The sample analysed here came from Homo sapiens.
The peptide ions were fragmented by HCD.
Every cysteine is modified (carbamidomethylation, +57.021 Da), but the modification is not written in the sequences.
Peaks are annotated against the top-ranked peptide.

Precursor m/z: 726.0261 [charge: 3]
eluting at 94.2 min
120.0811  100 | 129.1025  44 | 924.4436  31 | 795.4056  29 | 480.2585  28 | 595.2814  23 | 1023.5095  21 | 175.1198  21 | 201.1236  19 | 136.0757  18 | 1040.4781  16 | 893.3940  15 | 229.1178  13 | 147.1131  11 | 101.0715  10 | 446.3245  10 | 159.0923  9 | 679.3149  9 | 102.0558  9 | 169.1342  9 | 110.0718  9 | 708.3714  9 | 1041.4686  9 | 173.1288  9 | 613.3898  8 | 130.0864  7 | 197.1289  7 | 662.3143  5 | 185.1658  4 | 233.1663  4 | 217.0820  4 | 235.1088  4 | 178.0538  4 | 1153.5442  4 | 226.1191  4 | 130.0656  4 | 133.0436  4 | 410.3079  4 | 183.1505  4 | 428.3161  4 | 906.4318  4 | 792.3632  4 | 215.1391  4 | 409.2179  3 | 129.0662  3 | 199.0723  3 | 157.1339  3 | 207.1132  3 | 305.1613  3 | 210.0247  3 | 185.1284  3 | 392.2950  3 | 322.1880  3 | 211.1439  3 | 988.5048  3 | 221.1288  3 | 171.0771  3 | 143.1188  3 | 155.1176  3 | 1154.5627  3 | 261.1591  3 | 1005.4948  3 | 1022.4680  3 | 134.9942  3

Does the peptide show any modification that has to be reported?
No, none to report.

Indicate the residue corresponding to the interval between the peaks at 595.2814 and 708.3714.
The step is 113.0900; leucine or isoleucine (L/I) has residue mass 113.0841 and matches it.

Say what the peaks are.
175.1198 y1 +R; 322.1880 y2 +F; 409.2179 y3 +S; 480.2585 y4 +A; 595.2814 y5 +D; 708.3714 y6 +L; 795.4056 y7 +S; 924.4436 y8 +E; 1023.5095 y9 +V; 893.3940 b8; 1040.4781 b9 +F; 1153.5442 b10 +I; 305.1613 y2-NH3; 906.4318 y8-H2O; 1005.4948 y9-H2O; 1022.4680 b9-H2O; 221.1288 a2; 173.1288 SL-CO internal; 199.0723 ES-H2O internal; 201.1236 SL internal; 207.1132 SF-CO internal; 217.0820 ES internal; 229.1178 VE internal; 233.1663 FI-CO internal; 235.1088 SF internal; 261.1591 FI internal; 102.0558 immonium E; 120.0811 immonium F

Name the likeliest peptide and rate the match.
FTNKGTEDFIVESLDASFR [firm, 99%]

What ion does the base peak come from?
m/z 120.0811: immonium F, the immonium ion of phenylalanine.

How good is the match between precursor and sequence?
m/z calculated: 726.0234. Resulting error: +3.7 ppm.

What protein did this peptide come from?
Translocon-associated protein subunit alpha (SSR1, P43307), residues 107 to 125.